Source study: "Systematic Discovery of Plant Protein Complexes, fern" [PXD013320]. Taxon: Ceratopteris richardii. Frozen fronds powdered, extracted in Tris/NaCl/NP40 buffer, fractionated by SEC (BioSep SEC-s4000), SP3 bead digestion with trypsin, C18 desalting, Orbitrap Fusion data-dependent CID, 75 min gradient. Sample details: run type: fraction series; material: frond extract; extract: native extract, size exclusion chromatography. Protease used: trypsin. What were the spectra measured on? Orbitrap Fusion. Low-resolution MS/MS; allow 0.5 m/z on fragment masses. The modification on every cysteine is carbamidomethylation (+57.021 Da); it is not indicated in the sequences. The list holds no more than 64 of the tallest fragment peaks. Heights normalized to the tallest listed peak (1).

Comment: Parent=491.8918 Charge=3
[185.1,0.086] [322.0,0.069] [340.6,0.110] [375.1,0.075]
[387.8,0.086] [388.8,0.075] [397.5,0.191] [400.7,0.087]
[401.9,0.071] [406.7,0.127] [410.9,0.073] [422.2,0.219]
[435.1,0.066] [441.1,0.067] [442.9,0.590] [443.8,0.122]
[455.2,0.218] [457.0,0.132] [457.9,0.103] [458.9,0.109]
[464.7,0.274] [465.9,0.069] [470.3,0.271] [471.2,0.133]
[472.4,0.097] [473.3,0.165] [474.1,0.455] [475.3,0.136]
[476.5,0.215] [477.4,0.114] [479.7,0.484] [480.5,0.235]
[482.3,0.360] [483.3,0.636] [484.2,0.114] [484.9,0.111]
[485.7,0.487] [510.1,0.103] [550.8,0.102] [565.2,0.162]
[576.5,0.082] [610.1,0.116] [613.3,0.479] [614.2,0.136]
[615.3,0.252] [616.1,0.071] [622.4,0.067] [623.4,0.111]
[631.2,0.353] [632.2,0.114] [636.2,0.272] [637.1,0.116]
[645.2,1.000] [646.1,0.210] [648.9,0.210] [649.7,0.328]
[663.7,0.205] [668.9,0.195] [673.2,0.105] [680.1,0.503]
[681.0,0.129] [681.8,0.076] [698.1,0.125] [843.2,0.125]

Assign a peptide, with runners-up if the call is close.
AISSSNAYDDQFR
Confidence: firm
Runners-up: n/a

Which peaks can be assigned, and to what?
322.0 (y2), 565.2 (y4), 680.1 (y5), 843.2 (y6), 422.2 (y6^2+), 645.2 (y11^2+), 185.1 (b2), 631.2 (b7), 455.2 (b9^2+), 632.2 (b7 isotope), 681.0 (y5 isotope)